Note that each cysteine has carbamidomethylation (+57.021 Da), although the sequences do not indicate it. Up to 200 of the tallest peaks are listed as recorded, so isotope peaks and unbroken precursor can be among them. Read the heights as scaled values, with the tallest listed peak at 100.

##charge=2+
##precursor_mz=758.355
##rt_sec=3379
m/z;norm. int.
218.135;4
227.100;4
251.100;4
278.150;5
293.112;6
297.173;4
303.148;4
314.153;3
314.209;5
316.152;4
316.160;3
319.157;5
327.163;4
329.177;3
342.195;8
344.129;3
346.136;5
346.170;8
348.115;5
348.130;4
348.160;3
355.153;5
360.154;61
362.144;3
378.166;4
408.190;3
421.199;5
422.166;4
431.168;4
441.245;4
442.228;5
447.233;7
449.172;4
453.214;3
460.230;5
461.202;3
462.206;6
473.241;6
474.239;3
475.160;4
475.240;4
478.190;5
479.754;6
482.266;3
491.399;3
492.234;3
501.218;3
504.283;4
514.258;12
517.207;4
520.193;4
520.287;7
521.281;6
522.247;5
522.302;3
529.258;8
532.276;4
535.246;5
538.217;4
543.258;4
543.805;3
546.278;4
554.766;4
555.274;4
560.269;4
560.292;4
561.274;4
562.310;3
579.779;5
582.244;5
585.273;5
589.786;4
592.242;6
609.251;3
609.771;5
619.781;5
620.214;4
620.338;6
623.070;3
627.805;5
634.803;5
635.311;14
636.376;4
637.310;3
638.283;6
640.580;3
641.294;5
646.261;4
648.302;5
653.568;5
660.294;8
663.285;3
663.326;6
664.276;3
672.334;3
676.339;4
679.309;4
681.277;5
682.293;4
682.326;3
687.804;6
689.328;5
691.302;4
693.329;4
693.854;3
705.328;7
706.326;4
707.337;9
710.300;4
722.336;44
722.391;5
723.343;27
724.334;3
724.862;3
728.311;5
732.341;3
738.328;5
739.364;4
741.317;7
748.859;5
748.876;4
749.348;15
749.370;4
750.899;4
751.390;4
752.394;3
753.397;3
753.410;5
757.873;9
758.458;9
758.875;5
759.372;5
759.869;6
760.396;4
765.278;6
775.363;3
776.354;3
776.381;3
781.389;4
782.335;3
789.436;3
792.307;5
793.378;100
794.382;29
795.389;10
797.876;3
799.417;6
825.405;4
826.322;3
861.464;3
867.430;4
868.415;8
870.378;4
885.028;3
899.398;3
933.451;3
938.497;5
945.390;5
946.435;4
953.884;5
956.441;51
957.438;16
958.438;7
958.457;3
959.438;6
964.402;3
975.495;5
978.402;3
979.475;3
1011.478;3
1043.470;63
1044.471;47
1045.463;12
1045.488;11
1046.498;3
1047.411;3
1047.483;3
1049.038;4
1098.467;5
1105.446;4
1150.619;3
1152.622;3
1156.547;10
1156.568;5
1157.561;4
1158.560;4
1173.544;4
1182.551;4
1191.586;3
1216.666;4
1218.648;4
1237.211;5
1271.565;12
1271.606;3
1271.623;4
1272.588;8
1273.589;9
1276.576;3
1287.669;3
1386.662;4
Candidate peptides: {"MIDLSYASDTLMR": "99%"}
PTMs: none | Monoisotopic mass: 1514.7109 Da | Intensity explained: 42% | Cleavages seen: 8 of 12 | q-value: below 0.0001 | Measured neutral mass: 1514.695 Da | Order not fixed by the main ion series: M1-I2, T10-R13
Annotated peaks:
251.100  int(SY)
360.154  b3
461.202  int(DTLM)
473.241  b4
520.287  y4
522.247  y9^2+
532.276  a5
560.269  b5
635.311  y5
705.328  b6-H2O
706.326  b6-H2O isotope
722.336  y6
723.343  y6 isotope
749.348  prec-H2O^2+
775.363  y7-H2O
776.354  b7-H2O
793.378  y7
794.382  y7 isotope
795.389  y7 2nd isotope
956.441  y8
957.438  y8 isotope
958.438  y8 2nd isotope
959.438  y8 3rd isotope
978.402  b9-H2O
1043.470  y9
1044.471  y9 isotope
1156.568  y10
1271.565  y11

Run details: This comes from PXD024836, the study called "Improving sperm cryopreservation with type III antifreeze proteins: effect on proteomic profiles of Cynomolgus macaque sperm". Sample conditions: organism: Macaca fascicularis; material: sperm. The protease here was trypsin. Tandem mass spectra were obtained on timsTOF Pro.